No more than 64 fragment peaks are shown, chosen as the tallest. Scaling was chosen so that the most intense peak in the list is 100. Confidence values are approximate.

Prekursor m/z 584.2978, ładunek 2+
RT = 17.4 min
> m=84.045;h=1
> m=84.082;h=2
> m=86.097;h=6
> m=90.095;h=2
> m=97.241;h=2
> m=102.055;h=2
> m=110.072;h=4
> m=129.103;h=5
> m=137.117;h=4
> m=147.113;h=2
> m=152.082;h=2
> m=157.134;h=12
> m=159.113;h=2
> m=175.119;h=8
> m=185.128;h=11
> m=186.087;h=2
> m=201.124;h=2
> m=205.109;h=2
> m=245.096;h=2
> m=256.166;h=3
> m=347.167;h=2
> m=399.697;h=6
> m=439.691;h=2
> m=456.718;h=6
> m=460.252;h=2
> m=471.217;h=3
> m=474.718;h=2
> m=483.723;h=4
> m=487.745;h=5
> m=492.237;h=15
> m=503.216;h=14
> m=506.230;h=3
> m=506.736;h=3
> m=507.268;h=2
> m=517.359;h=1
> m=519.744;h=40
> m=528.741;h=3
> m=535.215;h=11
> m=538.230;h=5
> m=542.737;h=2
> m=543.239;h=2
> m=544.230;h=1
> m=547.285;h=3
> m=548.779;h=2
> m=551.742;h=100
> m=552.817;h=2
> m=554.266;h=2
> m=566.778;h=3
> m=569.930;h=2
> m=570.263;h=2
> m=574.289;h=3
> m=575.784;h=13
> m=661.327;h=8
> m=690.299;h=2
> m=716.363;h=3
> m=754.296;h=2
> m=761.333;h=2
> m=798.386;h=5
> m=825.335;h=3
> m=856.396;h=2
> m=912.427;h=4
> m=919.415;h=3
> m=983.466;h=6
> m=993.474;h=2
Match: AIANHNSIGDR
Est. probability: 0.99
Not ruled out: n/a
Mods: none
Elemental formula: C47H78N18O17
Mass error: +1.6 ppm
Share of listed intensity explained: 33%
Organism: Drosophila melanogaster
Neutral mass: 1166.581 Da
Fragment ions: L/I immonium = 86.097 | H immonium = 110.072 | a2 = 157.134 | y1 = 175.119 | b2 = 185.128 | b3 = 256.166 | y3 = 347.167 | y7^2 = 399.697 | y8^2 = 456.718 | y4 = 460.252 | y9-NH3^2 = 483.723 | y9^2 = 492.237 | b5 = 507.268 | y5 = 547.285 | y10^2 = 548.779 | prec-NH3^2 = 575.784 | y6 = 661.327 | y7 = 798.386 | y8 = 912.427 | y9 = 983.466 | b10 = 993.474

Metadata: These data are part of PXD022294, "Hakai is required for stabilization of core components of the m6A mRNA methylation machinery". The sample comes from Drosophila melanogaster. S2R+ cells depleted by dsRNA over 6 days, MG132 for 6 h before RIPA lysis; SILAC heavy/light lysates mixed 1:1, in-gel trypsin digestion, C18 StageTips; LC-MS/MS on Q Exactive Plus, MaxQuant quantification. Recorded for this sample: strain: S2R+; material: cells; silac mix: Hakai knockdown (heavy) vs lacZ control knockdown (light), forward. Digested with trypsin. Measured on Q Exactive Plus (HCD).